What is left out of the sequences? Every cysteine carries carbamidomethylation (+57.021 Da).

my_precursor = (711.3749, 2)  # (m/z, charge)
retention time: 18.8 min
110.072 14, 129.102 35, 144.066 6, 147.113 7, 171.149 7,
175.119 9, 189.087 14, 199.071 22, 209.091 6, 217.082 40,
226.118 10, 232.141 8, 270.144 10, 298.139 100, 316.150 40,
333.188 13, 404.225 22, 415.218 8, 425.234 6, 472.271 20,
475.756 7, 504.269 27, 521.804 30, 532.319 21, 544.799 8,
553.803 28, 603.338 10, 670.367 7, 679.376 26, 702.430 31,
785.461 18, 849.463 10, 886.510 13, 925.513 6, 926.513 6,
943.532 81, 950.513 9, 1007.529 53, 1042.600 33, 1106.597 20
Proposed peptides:
1. DTVVGTM(ox)GLKATGR 99%
Formula: C58H104N18O21S; Intensity explained: 86%; Cleavages seen: 11 of 13; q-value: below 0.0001; From protein: NAD-dependent protein deacylase sirtuin-6 (SIRT6, Q8N6T7); Species: Homo sapiens; Residues the ladder does not order: D1-T2, G8-L9
Explained peaks:
y1+ 175.12
y2+ 232.14
y3+ 333.19
y4+ 404.23
y5+ 532.32
y7+ 702.43
y8+ 849.46
y8++ 425.23
y9+ 950.51
y9++ 475.76
y10+ 1007.53
y10++ 504.27
y11+ 1106.60
y11++ 553.80
y12++ 603.34
b2+ 217.08
b3+ 316.15
b4+ 415.22
y8-CH4SO+ 785.46
y9-CH4SO+ 886.51
y10-CH4SO+ 943.53
y10-CH4SO++ 472.27
y11-CH4SO+ 1042.60
y11-CH4SO++ 521.80
y11-H2O++ 544.80
b2-H2O+ 199.07
b3-H2O+ 298.14
a2+ 189.09
precursor-CH4SO++ 679.38

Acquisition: Sample source (organism): Homo sapiens. Paclitaxel-arrested 293T cells lysed, anti-FLAG immunoprecipitation, SDS-PAGE, in-gel tryptic digestion; nano-LC C18 120 min gradient, Q Exactive HF-X DDA, ion trap CID MS/MS; Sequest HT/Proteome Discoverer and SAINT scoring. Sample conditions: strain: HEK293T; material: cells; treatment: paclitaxel (mitotic arrest); time: mitosis; medium: DMEM with 10% fetal bovine serum; extract: anti-FLAG immunoprecipitation, in-gel digest. The enzyme used for digestion was trypsin. The technique used to fragment the peptides was HCD.